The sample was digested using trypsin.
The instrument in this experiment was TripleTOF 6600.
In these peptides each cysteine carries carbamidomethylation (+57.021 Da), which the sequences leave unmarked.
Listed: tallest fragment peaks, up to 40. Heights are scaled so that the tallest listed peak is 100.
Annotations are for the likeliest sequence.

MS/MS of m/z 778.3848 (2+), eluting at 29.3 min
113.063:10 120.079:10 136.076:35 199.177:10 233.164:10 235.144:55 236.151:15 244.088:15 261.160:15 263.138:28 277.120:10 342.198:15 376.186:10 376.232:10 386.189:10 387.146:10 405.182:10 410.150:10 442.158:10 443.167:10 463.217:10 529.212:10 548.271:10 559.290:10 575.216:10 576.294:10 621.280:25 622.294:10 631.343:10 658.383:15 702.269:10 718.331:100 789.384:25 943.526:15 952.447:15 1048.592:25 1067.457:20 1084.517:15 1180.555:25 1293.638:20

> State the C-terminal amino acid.
Lysine, K.

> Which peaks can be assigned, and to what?
718.33	y7
235.14	a2
136.08	imm(Y)
263.14	b2
621.28	y6
789.38	y8
1180.56	y11
1293.64	y12
1067.46	y10
952.45	y9
376.19	y3
386.19	y8-H2O++
463.22	y4

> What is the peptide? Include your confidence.
YVLLDYAPGTSNDK (very high)

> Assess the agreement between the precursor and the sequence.
Calculation gives m/z 778.3856, hence an error of -1.0 ppm.

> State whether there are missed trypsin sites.
None.